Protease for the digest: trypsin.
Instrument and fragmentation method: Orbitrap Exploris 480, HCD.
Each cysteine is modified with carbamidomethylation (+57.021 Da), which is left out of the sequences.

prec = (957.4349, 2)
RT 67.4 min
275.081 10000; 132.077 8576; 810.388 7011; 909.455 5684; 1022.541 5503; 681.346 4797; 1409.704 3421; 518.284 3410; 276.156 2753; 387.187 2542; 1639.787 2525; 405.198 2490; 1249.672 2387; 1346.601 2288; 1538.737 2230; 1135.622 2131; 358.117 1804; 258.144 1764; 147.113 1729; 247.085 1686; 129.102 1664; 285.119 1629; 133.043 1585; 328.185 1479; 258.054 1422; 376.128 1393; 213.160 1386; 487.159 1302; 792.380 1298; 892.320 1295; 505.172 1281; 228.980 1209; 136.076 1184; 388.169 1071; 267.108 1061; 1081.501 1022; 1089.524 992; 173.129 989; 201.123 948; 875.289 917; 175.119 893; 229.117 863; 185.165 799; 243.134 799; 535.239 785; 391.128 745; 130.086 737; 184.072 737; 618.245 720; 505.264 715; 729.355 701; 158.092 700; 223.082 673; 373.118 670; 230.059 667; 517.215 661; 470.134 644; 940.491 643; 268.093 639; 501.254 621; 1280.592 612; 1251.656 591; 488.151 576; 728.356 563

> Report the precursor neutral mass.
Multiplying (m/z − 1.00728) by 2 gives a neutral mass of 1912.855 Da.

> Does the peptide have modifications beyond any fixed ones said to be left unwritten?
No, nothing to report.

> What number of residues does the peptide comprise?
It contains 15 residues.

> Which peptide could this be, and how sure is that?
NCTECNLLVEYLEEK, 0.99

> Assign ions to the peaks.
275.08 is b_2+ | 810.39 is y_6+ | 909.46 is y_7+ | 1022.54 is y_8+ | 681.35 is y_5+ | 1409.70 is y_11+ | 518.28 is y_4+ | 276.16 is y_2+ | 387.19 is y_3-H2O+ | 1639.79 is y_13+ | 405.20 is y_3+ | 1249.67 is y_10+ | 1538.74 is y_12+ | 1135.62 is y_9+ | 358.12 is b_3-H2O+ | 258.14 is y_2-H2O+ | 147.11 is y_1+ | 247.09 is a_2+ | 129.10 is y_1-H2O+ | 133.04 is imm(C(cam)) | 258.05 is b_2-NH3+ | 376.13 is b_3+ | 213.16 is int. LV | 487.16 is b_4-H2O+ | 792.38 is y_6-H2O+ | 505.17 is b_4+ | 136.08 is imm(Y) | 388.17 is y_3-NH3+ | 201.12 is int. VE-CO | 229.12 is int. VE | 185.17 is int. LV-CO | 243.13 is int. LE | 535.24 is int. EYLE | 391.13 is int. CTE | 130.09 is y_1-NH3+ | 505.26 is int. LVEY | 373.12 is int. CTE-H2O | 501.25 is y_4-NH3+

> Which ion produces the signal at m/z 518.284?
The peak at m/z 518.284 belongs to y_4+, i.e. the last 4 residues (LEEK), charge 1+.

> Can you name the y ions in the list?
y1, y2, y3, y4, y5, y6, y7, y8, y9, y10, y11, y12 and y13.